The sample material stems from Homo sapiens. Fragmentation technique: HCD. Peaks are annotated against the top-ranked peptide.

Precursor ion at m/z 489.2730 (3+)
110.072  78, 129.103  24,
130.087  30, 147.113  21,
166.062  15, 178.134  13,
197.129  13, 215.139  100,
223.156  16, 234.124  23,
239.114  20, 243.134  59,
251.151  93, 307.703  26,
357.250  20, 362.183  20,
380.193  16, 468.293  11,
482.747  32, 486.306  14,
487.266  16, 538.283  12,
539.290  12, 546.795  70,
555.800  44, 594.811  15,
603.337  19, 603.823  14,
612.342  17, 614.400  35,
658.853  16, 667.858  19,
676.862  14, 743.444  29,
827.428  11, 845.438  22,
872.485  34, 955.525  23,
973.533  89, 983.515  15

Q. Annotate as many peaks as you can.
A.
y1 +K 147.11
y3 +PL 357.25
y5 +TR 614.40
y5 2+ 307.70
y6 +E 743.44
y7 +E 872.49
y8 +T 973.53
y8 2+ 487.27
y9 2+ +H 555.80
y10 2+ +L 612.34
y11 2+ +E 676.86
b2 +LE 243.13
y1-H2O 129.10
y1-NH3 130.09
y8-H2O 955.53
y9-H2O 2+ 546.80
y10-H2O 2+ 603.34
y10-NH3 2+ 603.82
y11-H2O 2+ 667.86
b10-H2O 2+ 594.81
a2 215.14
int(LH-CO) 223.16
int(HT) 239.11
int(LH) 251.15
int(ELH-H2O) 362.18
int(ELH) 380.19
int(TRPL) 468.29
H immonium 110.07

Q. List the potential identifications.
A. LELHTEETRPLK - 99%

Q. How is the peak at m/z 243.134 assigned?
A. The peak at m/z 243.134 is b2: the first 2 residues (LE), charge 1+.

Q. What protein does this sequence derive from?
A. Zinc finger and SCAN domain-containing protein 20 (ZSCAN20, P17040), residues 141 to 152.

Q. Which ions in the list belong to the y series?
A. y1, y3, y5, y6, y7, y8, y9, y10 and y11.

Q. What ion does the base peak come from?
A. m/z: 215.139 | Ion: a2 | Description: the first 2 residues (LE), charge 1+, minus CO